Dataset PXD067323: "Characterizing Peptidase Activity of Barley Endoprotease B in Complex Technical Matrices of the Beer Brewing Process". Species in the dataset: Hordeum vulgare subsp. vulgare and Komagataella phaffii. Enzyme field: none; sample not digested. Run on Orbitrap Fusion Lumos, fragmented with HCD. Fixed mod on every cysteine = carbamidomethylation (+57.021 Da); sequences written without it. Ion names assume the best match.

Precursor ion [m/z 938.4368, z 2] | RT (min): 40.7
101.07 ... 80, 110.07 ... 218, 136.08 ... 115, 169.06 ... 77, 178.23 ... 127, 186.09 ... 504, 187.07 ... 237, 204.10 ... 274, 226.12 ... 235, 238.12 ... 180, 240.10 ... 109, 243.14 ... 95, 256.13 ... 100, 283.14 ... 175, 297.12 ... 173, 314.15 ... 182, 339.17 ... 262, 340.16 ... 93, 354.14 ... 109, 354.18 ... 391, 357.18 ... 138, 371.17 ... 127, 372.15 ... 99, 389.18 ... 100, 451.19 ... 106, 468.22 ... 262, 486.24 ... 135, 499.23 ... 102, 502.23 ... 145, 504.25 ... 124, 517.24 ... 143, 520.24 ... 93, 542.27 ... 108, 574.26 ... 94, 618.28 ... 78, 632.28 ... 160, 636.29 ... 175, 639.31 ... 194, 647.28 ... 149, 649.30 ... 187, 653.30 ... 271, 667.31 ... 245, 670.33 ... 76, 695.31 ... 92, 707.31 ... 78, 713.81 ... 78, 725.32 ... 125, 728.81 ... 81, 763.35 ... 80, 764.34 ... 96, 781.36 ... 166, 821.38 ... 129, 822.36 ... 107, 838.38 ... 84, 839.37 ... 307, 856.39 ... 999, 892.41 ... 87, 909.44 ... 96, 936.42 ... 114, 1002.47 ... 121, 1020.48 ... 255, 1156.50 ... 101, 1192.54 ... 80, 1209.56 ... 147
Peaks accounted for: Q immonium at 101.07 | Y immonium at 136.08 | y2-H2O at 186.09 | y2-NH3 at 187.07 | y2 at 204.10 | internal-PSA-H2O at 238.12 | internal-PSA at 256.13 | internal-QPG at 283.14 | y3-H2O at 314.15 | internal-PGQG at 340.16 | internal-PQQ at 354.18 | y4-H2O at 371.17 | y4-NH3 at 372.15 | y4 at 389.18 | internal-PGQGQ at 468.22 | b5-H2O at 502.23 | internal-PSATF at 504.25 | y5 at 517.24 | b5 at 520.24 | y6 at 574.26 | a6 at 639.31 | b6-H2O at 649.30 | b6 at 667.31 | y9-NH3 at 839.37 | y9 at 856.39 | b8 at 892.41 | b9-H2O at 1002.47 | b9 at 1020.48 | y12-NH3 at 1192.54 | y12 at 1209.56
Candidate sequences:
1. YPSATFPQQPGQGQGQQG (90%)
Molecular formula: C81H118N24O28
Mass error: +2.3 ppm
Cleavages seen: 8 of 17
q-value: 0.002
Order not fixed by the main ion series: Y1-T5, P7-Q8, P10-Q12, G15-Q16, Q17-G18